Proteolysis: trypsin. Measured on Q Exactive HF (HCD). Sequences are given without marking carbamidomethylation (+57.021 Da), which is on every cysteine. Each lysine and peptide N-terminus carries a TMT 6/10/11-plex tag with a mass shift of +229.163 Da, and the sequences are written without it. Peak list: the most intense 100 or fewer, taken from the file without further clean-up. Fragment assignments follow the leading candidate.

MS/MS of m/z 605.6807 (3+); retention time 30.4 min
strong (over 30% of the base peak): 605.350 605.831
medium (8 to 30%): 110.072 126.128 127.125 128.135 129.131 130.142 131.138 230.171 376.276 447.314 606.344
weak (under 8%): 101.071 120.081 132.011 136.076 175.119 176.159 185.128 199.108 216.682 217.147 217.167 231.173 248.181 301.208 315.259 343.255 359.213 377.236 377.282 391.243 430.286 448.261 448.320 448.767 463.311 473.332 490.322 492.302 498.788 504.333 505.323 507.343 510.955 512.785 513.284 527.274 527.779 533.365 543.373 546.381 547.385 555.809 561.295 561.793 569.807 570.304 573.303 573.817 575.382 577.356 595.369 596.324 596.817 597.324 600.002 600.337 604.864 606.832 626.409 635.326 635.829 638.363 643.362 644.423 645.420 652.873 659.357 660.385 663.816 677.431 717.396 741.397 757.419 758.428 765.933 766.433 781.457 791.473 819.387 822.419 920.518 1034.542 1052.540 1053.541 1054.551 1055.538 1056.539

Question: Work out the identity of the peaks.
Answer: 376.276 is y(1); 447.314 is y(2); 546.381 is y(3); 677.431 is y(4); 791.473 is y(5); 920.518 is y(6); 1034.542 is y(7); 430.286 is b(2); 543.373 is b(3); 644.423 is b(4); 391.243 is b(5) 2+; 448.261 is b(6) 2+; 512.785 is b(7) 2+; 569.807 is b(8) 2+; 635.326 is b(9) 2+; 660.385 is y(4)-NH3; 741.397 is y(11)-NH3 2+; 626.409 is b(4)-H2O; 561.295 is b(8)-NH3 2+; 600.002 is precursor-NH3 3+; 110.072 is imm(H); 230.171 is whole tag; 126.128 is tag reporter; 127.125 is tag reporter; 128.135 is tag reporter; 129.131 is tag reporter; 130.142 is tag reporter; 131.138 is tag reporter; 231.173 is whole tag isotope; 377.282 is y(1) isotope; 448.320 is y(2) isotope; 448.767 is b(6) 2+ isotope; 513.284 is b(7) 2+ isotope; 547.385 is y(3) isotope; 561.793 is b(8)-NH3 2+ isotope; 570.304 is b(8) 2+ isotope; 600.337 is precursor-NH3 3+ isotope; 635.829 is b(9) 2+ isotope

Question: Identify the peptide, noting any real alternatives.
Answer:
* SLLTHNENMVAK, 0.98

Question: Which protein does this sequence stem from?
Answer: Large ribosomal subunit protein uL1 (Rpl10a, P62907), residues 136 to 147.

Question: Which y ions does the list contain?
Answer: y1, y2, y3, y4, y5, y6 and y7.

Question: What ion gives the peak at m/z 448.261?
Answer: The signal at m/z 448.261 is annotated b(6) 2+: the first 6 residues (SLLTHN), charge 2+.

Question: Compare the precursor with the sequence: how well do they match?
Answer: Calc. m/z 605.6781, error +4.2 ppm.